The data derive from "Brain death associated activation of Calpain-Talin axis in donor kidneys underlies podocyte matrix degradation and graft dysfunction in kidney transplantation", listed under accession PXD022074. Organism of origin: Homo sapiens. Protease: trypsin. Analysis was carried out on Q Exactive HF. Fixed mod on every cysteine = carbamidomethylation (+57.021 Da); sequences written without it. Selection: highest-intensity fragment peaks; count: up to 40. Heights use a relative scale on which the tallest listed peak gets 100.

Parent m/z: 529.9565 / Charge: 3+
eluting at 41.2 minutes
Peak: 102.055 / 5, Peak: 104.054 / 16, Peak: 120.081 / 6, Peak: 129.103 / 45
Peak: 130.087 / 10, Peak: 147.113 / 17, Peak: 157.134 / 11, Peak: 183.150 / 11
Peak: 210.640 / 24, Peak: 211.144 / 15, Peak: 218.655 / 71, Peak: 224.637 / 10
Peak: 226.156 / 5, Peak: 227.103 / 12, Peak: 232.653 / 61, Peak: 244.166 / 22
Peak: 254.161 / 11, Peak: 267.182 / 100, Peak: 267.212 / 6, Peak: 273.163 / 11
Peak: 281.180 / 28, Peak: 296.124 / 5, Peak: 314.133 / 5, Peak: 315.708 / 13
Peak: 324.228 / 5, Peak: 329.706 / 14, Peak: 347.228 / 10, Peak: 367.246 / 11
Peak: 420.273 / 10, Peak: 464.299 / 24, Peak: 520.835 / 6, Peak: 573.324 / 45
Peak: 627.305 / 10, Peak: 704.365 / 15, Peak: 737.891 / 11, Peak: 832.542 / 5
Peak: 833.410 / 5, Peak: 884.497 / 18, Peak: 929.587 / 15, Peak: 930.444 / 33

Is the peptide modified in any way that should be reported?
No modification to report.

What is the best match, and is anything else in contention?
LPRPPPPEMPESLK
How sure: 99%

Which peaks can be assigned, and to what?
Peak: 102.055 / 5 E immonium, Peak: 104.054 / 16 M immonium, Peak: 120.081 / 6 unassigned, Peak: 129.103 / 45 y1-H2O
Peak: 130.087 / 10 y1-NH3, Peak: 147.113 / 17 y1, Peak: 157.134 / 11 unassigned, Peak: 183.150 / 11 a2
Peak: 210.640 / 24 unassigned, Peak: 211.144 / 15 b2, Peak: 218.655 / 71 unassigned, Peak: 224.637 / 10 unassigned
Peak: 226.156 / 5 unassigned, Peak: 227.103 / 12 internal PE, Peak: 232.653 / 61 b4^2+, Peak: 244.166 / 22 unassigned
Peak: 254.161 / 11 internal PR, Peak: 267.182 / 100 unassigned, Peak: 267.212 / 6 unassigned, Peak: 273.163 / 11 unassigned
Peak: 281.180 / 28 b5^2+, Peak: 296.124 / 5 internal PES-H2O, Peak: 314.133 / 5 internal PES, Peak: 315.708 / 13 unassigned
Peak: 324.228 / 5 unassigned, Peak: 329.706 / 14 b6^2+, Peak: 347.228 / 10 y3, Peak: 367.246 / 11 b3
Peak: 420.273 / 10 unassigned, Peak: 464.299 / 24 b4, Peak: 520.835 / 6 unassigned, Peak: 573.324 / 45 y5
Peak: 627.305 / 10 unassigned, Peak: 704.365 / 15 y6, Peak: 737.891 / 11 y13^2+, Peak: 832.542 / 5 unassigned
Peak: 833.410 / 5 y7, Peak: 884.497 / 18 b8, Peak: 929.587 / 15 unassigned, Peak: 930.444 / 33 unassigned

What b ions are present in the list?
b2, b3, b4, b5, b6 and b8.

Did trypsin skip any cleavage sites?
None present.

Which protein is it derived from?
Solute carrier family 25 member 3 (SLC25A3, Q00325), residues 342 to 355.